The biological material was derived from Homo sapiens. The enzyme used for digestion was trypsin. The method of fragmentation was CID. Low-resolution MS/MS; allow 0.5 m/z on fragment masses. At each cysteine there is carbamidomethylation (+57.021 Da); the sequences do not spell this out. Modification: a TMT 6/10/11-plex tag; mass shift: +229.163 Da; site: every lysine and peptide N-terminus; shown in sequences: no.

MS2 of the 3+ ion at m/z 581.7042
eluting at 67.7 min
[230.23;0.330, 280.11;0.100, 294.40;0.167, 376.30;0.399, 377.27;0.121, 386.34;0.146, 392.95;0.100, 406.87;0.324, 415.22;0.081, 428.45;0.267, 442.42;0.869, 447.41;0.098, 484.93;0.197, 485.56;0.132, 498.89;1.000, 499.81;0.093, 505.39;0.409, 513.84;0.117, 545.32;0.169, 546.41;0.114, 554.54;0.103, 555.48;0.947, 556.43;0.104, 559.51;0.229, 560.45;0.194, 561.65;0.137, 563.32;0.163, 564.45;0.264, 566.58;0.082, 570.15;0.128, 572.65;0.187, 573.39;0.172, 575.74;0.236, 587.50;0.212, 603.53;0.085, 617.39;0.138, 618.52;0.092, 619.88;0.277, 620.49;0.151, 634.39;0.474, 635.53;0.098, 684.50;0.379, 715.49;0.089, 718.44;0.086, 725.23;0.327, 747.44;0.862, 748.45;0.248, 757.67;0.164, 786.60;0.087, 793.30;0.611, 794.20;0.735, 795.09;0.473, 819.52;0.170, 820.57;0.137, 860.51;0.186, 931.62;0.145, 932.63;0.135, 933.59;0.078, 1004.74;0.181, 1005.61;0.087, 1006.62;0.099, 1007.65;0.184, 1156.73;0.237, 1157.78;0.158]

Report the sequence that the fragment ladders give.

A neutral mass of 1742.091 Da follows from the precursor at m/z 581.7042 with charge 3+.

y series read C-terminus first; origin at water plus a proton (19.018):
y1 376.30: +357.28 = K(+229.16)
y2 505.39: +129.09 = E
y3 634.39: +129.00 = E
y4 747.44: +113.05 = L/I
y5 860.51: +113.07 = L/I
y6 931.62: +71.11 = A
y8 1156.73: +225.11 = possibly P + Q (order not shown)
Subtract the last y ion from the whole peptide (MH+): 586.37 = K(+229.16) with the terminal +229.16

Partial sequence: K<gap 225.11>ALLEEK. Mass does not tell L from I, so L stands for either.

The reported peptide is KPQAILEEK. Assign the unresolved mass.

Gap 225.11 -> PQ (225.111)
Its calculated mass is 1742.091 Da, and the precursor gives 1742.091.

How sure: confident
Peak identities:
y1	376.30
y2	505.39
y3	634.39
y4	747.44
y5	860.51
y6	931.62
y8	1156.73
b1	587.50
b1(2+)	294.40
b3(2+)	406.87
b4(2+)	442.42
b5(2+)	498.89
b6(2+)	555.48
b7(2+)	619.88
y3-NH3	617.39
a1	559.51
b2 or b8(2+)	684.50
parent-H2O(3+)	575.74
y1+i	377.27
y3+i	635.53
y4+i	748.45
y8+i	1157.78